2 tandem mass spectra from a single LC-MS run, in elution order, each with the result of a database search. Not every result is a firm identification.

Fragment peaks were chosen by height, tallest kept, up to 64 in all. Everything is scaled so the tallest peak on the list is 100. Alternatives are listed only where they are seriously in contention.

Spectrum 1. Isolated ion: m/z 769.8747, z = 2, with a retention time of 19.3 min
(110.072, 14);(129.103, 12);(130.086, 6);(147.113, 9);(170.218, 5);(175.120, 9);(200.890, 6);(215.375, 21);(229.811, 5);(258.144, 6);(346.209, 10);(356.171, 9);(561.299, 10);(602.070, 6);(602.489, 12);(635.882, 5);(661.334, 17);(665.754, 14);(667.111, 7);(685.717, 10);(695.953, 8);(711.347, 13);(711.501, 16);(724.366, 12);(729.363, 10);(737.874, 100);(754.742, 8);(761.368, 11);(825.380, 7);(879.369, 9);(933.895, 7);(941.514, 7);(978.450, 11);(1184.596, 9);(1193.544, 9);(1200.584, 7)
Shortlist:
  M(+15.99)RTGVAC(+57.02)SVSQAQK, probability 90%
PTMs: oxidation on M1 and carbamidomethylation on C7 | Order not fixed by the main ion series: M1-V9, S10-Q11, A12-Q13
Annotation: 147.11 -> y1+ | 346.21 -> y3+ | 561.30 -> y5+ | 978.45 -> b9+ | 1193.54 -> b11+ | 129.10 -> y1-H2O+ | 130.09 -> y1-NH3+ | 258.14 -> y2-NH3+ | 1200.58 -> b12-CH4SO+ | 737.87 -> parent-CH4SO++ | 761.37 -> parent-NH3++

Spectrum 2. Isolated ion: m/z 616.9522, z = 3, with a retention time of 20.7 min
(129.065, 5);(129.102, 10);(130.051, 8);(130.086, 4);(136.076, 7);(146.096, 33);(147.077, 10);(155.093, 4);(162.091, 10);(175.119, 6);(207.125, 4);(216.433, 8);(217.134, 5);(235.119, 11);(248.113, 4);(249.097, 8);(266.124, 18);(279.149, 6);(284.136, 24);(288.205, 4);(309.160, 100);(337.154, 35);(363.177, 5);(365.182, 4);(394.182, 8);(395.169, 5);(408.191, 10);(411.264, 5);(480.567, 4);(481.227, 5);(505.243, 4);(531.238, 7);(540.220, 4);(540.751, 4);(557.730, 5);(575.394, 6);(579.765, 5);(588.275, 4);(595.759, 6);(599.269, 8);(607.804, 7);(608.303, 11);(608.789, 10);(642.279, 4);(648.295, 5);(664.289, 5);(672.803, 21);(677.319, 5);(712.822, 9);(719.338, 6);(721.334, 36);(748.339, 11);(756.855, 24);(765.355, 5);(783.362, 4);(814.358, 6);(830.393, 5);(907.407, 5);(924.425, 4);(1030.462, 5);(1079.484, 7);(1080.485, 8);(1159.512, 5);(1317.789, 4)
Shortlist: no reliable match

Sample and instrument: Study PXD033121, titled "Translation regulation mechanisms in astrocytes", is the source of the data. The origin of the sample is Mus musculus. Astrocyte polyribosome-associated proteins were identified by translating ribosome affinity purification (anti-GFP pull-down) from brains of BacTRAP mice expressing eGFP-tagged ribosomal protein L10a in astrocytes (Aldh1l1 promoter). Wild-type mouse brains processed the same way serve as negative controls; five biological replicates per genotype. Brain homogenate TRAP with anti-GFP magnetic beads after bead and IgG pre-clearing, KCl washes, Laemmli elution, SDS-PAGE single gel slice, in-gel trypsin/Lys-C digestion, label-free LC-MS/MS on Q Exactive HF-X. The peptides come from proteins digested with trypsin. Spectra were acquired by HCD fragmentation.